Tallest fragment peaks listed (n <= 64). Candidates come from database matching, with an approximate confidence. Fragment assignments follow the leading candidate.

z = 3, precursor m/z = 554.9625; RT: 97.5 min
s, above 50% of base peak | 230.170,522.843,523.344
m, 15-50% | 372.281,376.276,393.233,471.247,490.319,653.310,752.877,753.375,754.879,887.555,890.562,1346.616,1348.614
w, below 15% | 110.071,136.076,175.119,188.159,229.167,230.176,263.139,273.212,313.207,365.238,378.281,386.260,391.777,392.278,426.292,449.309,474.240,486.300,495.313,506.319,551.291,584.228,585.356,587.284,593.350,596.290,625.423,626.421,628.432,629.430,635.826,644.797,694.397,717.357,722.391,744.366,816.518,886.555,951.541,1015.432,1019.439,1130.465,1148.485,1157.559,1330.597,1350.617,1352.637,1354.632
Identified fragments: 230.170 tag ion, 753.375 y5-H2O, 471.247 y7++, 376.276 y1, 490.319 y2, 393.233 b1, 136.076 imm(Y), 635.826 y10++, 722.391 b4, 593.350 b3, 1157.559 y9, 365.238 a1, 506.319 b2, 694.397 a4
Possible identities: {"[TMT6plex]-YLSEVASGDNK[TMT6plex] with a sodium ion in place of a proton (+21.982 Da) (unlocalised)": 0.90}
Source protein: Tyrosine 3-monooxygenase/tryptophan 5-monooxygenase activation protein, beta (YWHAB, A0A0B8RVD2); Protein's organism: Sus scrofa; Neutral mass: 1661.866 Da

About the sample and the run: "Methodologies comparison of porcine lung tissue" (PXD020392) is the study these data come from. organism=Sus scrofa domesticus. The sample: material: lung tissue; tmt mix: control and hydrogen sulfide inhalation lung samples; fraction: fraction 4. Protein cleavage by trypsin. Spectra were acquired by HCD fragmentation; the instrument was Orbitrap Fusion Lumos.